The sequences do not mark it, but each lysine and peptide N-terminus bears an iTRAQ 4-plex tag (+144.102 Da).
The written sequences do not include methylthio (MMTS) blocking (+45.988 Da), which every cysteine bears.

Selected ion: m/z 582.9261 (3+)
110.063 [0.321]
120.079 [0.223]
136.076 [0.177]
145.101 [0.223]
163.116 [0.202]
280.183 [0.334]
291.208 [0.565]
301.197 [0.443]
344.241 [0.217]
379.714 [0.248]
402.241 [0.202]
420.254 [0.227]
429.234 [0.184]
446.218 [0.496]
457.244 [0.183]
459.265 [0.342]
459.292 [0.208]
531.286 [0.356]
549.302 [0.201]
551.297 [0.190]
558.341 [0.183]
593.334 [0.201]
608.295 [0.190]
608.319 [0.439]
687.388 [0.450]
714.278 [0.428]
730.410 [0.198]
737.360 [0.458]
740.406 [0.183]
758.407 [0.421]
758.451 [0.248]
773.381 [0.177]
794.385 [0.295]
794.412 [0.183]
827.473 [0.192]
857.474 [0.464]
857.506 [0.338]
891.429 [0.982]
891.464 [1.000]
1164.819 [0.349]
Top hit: QYCEMESHEEK - fairly confident
PTMs: only the fixed ones
Elemental formula: C66[13C]6H111N17[15N]2O25S3
Error: +15.0 ppm
Matched intensity: 14%
Precursor neutral mass: 1745.756 Da
Ion assignments: Y immonium (136.076) | y2-H2O (402.241) | y2 (420.254) | y3-H2O (531.286) | y3 (549.302) | b4 (714.278) | y5 (773.381)

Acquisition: Sample species: Arabidopsis thaliana. Recorded for this sample: material: root; fraction: SCX fraction 48. The digestion used trypsin. Source instrument: TripleTOF 5600.